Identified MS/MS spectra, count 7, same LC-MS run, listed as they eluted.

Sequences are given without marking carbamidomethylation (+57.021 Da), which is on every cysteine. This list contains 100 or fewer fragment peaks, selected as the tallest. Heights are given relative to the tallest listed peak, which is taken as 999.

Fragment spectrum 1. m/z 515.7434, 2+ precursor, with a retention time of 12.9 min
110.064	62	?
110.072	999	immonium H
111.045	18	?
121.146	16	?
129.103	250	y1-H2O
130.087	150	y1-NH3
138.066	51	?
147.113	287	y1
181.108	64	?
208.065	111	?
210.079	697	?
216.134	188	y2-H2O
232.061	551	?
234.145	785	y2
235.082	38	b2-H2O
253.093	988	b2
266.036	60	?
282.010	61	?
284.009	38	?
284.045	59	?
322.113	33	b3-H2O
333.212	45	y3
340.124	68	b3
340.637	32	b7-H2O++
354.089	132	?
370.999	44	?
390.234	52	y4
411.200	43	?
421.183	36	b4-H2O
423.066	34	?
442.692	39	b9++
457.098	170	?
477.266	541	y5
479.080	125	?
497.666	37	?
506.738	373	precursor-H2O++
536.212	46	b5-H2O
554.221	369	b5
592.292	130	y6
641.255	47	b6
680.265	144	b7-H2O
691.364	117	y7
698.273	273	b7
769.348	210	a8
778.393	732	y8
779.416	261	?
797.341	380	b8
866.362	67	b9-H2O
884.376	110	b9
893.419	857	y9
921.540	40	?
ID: HDSVDSGVSK [almost certain]
Precursor mass error: -0.4 ppm | Matched intensity: 76% | Bond coverage: 9 of 9 | Source protein: Vasculin-like protein 1 (GPBP1L1, Q9HC44) | Neutral mass: 1029.472 Da

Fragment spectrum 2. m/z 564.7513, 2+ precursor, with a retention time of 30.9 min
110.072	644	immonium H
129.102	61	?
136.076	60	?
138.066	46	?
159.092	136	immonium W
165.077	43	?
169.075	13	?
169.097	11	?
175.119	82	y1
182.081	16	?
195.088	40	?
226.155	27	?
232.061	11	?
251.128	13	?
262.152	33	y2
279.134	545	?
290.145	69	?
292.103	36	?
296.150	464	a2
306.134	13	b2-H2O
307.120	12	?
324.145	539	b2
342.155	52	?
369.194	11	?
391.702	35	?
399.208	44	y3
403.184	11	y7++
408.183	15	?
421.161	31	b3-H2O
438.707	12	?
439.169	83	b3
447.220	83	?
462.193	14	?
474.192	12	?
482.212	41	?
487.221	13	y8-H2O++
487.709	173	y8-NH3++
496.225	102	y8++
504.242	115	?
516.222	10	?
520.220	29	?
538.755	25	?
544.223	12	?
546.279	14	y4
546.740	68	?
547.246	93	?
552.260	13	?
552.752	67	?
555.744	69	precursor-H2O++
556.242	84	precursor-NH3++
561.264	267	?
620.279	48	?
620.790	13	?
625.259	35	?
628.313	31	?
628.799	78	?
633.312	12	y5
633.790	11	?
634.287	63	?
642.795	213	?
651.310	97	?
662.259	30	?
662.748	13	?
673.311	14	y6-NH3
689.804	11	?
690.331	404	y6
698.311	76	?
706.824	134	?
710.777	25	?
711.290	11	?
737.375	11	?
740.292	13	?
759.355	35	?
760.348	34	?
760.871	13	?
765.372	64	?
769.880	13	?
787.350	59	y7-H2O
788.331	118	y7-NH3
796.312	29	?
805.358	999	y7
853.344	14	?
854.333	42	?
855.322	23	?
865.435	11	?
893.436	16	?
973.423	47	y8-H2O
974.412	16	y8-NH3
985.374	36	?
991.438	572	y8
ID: HWN[Deamidated]GSFHSR [almost certain]
Precursor mass error: -1.5 ppm | Matched intensity: 60% | Bond coverage: 8 of 8 | Source protein: Vasculin-like protein 1 (GPBP1L1, Q9HC44) | Neutral mass: 1127.488 Da

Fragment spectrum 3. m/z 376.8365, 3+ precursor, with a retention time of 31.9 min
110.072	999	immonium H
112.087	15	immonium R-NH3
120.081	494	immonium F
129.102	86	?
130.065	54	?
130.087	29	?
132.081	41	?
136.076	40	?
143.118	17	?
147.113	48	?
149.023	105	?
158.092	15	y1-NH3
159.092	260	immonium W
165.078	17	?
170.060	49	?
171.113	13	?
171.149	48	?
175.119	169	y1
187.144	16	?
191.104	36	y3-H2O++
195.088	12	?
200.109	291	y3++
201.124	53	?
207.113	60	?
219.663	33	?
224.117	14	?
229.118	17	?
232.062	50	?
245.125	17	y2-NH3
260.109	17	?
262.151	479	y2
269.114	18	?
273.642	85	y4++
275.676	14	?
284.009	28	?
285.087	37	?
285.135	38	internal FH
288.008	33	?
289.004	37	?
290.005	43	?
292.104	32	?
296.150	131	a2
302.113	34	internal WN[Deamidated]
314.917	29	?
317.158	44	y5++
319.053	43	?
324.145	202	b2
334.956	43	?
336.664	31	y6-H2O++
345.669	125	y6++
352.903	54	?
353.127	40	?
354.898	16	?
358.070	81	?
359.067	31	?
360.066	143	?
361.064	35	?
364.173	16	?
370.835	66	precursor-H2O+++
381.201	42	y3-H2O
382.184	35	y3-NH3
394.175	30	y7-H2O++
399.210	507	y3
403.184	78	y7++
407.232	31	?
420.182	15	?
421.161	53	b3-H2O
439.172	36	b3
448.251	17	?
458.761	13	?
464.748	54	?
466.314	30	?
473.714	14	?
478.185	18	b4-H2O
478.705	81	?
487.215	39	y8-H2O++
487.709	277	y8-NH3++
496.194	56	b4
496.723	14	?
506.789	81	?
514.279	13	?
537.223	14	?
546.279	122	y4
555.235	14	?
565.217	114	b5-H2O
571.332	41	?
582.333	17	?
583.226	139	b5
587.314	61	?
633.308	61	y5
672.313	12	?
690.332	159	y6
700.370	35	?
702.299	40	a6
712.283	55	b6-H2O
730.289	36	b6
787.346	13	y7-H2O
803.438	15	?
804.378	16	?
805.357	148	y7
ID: HWN[Deamidated]GSFHSR [almost certain]
Precursor mass error: -1.8 ppm | Matched intensity: 72% | Bond coverage: 7 of 8 | Source protein: Vasculin-like protein 1 (GPBP1L1, Q9HC44) | Neutral mass: 1127.488 Da

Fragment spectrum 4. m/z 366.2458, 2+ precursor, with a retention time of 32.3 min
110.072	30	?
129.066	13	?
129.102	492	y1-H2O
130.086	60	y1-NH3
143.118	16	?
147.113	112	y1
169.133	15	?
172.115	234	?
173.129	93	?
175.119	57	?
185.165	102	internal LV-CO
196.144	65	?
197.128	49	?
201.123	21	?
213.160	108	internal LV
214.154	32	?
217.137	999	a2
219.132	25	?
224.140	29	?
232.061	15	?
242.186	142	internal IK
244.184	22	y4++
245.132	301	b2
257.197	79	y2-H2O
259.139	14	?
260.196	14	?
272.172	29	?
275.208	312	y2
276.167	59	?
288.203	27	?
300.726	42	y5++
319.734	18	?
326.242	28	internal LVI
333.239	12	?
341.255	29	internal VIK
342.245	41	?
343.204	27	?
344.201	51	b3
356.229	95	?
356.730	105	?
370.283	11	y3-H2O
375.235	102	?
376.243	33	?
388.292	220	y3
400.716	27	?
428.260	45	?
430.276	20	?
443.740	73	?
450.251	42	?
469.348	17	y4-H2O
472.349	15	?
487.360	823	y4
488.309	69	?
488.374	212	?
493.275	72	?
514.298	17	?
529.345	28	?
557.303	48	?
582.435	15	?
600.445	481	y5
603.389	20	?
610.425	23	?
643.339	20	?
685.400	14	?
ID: MLVIKK [almost certain]
Precursor mass error: -0.6 ppm | Matched intensity: 69% | Bond coverage: 5 of 5 | Neutral mass: 730.477 Da

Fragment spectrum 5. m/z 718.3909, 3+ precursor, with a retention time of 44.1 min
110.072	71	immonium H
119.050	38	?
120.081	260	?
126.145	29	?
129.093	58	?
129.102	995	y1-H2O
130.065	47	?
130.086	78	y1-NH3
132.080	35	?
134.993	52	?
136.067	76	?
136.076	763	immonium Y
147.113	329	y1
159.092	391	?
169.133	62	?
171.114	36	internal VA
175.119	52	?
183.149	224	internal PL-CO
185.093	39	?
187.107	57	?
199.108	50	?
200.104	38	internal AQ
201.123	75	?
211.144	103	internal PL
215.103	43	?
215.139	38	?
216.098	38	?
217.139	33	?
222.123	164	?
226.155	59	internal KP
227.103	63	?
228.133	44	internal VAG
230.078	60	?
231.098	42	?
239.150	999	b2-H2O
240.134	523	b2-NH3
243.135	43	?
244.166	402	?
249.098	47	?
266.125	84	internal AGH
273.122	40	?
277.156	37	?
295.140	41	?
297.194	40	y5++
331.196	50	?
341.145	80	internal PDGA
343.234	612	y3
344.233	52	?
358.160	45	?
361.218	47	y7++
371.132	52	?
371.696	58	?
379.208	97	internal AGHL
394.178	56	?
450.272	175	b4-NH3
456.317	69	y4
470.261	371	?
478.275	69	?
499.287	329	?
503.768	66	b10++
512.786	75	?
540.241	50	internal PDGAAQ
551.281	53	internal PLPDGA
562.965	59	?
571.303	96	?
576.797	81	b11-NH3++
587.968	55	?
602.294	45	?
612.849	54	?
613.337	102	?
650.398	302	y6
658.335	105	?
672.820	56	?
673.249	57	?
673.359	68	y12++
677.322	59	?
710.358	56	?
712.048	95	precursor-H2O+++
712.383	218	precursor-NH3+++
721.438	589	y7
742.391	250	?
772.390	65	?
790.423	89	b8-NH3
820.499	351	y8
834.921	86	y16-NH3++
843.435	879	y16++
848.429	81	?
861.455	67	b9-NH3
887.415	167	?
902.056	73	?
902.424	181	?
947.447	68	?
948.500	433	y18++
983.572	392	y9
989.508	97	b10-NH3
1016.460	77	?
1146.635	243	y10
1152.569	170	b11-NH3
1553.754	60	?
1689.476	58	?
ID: QKPLPDGAAQYYVAGHLPVK isolated at M+1 [highly likely]
Matched intensity: 64% | Bond coverage: 12 of 19 | Source protein: WD and tetratricopeptide repeats protein 1 (WDTC1, Q8N5D0) | Neutral mass: 2152.151 Da (M+1 peak)

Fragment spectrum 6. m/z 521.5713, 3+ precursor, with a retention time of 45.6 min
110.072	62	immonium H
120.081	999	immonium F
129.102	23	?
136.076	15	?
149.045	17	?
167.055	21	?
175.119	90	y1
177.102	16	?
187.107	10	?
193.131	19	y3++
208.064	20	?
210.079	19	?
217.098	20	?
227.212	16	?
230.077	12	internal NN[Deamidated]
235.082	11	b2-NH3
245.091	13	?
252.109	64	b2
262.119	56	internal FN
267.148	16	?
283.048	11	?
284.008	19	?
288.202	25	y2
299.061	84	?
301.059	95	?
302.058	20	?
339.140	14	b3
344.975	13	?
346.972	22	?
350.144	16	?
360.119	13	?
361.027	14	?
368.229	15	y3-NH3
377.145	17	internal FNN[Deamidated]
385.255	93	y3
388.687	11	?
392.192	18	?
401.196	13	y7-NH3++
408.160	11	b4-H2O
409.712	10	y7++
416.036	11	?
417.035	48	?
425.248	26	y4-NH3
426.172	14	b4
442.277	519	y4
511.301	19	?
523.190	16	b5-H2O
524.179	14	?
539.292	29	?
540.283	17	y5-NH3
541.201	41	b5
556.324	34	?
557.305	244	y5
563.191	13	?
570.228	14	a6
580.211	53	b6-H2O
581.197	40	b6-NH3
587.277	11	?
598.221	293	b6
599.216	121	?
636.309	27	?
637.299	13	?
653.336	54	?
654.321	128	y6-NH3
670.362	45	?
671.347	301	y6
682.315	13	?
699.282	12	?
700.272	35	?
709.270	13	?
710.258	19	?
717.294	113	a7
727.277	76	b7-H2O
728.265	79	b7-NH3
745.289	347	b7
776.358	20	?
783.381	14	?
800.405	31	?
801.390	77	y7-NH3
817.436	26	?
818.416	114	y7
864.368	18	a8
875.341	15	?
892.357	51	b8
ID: HNSSDGFFNN[Deamidated]GPLR [almost certain]
Precursor mass error: +0.7 ppm | Matched intensity: 78% | Bond coverage: 12 of 13 | Source protein: Vasculin-like protein 1 (GPBP1L1, Q9HC44) | Neutral mass: 1561.692 Da

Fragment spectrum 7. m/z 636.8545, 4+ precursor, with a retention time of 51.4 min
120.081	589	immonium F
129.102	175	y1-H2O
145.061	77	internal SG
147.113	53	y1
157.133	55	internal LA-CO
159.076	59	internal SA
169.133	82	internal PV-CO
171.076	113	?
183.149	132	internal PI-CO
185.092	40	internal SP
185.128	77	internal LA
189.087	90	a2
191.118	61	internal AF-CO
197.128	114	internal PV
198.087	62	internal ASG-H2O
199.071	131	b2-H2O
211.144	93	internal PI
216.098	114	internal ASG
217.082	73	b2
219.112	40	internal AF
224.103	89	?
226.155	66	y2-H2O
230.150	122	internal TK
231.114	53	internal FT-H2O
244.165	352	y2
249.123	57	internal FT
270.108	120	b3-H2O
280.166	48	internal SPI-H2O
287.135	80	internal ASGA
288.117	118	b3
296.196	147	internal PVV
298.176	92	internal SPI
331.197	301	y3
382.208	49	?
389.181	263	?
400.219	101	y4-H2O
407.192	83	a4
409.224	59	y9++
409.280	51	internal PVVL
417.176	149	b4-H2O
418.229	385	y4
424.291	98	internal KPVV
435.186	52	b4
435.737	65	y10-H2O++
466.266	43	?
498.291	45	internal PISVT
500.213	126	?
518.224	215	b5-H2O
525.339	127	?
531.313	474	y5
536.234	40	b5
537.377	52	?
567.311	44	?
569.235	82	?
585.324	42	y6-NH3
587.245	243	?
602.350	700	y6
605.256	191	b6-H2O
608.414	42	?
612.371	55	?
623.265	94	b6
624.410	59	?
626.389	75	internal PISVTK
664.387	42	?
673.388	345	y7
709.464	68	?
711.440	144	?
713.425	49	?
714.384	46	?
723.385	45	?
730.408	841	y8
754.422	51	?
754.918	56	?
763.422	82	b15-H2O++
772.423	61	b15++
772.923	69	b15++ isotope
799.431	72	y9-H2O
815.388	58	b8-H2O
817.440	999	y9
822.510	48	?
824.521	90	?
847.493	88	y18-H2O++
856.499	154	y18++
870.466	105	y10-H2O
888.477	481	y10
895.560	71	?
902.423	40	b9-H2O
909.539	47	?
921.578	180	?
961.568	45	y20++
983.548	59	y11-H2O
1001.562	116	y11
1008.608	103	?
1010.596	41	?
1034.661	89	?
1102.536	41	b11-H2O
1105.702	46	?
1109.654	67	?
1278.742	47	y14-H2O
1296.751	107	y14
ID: ESAFTSPISVTKPVVLASGAALSSPK [almost certain]
Precursor mass error: +1.7 ppm | Matched intensity: 80% | Bond coverage: 18 of 25 | Source protein: Vasculin-like protein 1 (GPBP1L1, Q9HC44) | Neutral mass: 2543.389 Da

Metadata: Source species: Homo sapiens. The digestion used trypsin. Acquired with HCD fragmentation.